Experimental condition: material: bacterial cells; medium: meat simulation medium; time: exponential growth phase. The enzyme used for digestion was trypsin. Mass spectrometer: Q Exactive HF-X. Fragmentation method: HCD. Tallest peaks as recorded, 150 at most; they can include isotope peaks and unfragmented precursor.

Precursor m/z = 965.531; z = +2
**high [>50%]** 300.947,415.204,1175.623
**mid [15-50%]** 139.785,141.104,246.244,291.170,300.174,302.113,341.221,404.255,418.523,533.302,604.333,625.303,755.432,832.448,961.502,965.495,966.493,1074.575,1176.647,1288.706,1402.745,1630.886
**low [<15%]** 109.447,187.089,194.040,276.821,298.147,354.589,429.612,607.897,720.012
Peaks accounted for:
  291.170 y3 +GSK
  404.255 y4 +L
  533.302 y5 +E
  604.333 y6 +A
  832.448 y8 +EV
  961.502 y9 +E
  1074.575 y10 +L
  1175.623 y11 +T
  1288.706 y12 +L
  1402.745 y13 +N
  1630.886 y15 +DL
  300.174 b2 +LW
  415.204 b3 +D
  625.303 b5-NH3
  341.221 internal-LNL
Peptide: LWDLNLTLEEVAELGSK (confidence 0.90)
Calculated monoisotopic mass: 1929.0095 Da; Intensity explained: 53%; Cleavages seen: 12 of 16; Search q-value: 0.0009; Taxon: Carnobacterium maltaromaticum; Measured neutral mass: 1929.047 Da